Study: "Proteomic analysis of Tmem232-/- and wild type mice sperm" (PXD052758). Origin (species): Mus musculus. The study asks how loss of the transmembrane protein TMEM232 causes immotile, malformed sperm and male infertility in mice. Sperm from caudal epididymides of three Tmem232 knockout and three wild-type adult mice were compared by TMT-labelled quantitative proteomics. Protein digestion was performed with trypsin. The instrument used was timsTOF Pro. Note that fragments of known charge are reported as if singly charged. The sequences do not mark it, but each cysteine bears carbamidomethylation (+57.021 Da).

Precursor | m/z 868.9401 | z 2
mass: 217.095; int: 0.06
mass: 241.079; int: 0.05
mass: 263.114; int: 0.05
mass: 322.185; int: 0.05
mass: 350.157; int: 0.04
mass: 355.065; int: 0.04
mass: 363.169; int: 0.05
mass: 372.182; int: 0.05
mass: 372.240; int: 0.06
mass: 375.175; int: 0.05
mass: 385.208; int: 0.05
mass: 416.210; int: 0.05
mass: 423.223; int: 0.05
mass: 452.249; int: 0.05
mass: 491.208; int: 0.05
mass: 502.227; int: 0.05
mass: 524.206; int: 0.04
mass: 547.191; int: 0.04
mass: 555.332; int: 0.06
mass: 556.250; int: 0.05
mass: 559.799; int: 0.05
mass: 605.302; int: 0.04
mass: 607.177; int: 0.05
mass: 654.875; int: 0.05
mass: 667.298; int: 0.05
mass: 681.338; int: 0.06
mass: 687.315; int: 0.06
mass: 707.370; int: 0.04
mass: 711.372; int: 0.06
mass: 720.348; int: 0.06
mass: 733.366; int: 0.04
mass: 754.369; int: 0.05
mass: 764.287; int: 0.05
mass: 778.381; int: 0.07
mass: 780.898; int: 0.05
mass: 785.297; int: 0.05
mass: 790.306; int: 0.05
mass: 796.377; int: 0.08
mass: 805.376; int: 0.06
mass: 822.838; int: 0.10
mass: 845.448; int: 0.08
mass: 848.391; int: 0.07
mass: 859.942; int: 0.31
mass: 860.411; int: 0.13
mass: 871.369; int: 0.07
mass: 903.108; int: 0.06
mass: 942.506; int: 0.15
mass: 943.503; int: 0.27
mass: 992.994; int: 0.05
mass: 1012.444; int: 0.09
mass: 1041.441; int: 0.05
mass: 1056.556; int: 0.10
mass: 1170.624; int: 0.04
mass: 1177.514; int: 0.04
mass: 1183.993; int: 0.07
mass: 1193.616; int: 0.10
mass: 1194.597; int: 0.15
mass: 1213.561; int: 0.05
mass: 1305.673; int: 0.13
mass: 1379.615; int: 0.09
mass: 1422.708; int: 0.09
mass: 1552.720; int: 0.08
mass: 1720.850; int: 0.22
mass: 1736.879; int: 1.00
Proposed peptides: {"W[Oxidation]IDIHNPATNEVVGR": "40%", "none of these": "60%"}
Neutral mass: 1735.866 Da
Ions assigned: 845.448 (y8) | 423.223 (y8++) | 942.506 (y9) | 1056.556 (y10) | 1193.616 (y11) | 711.372 (y13++) | 681.338 (b5) | 859.942 (p-H2O++) | 860.411 (p-NH3++) | 1736.879 (p)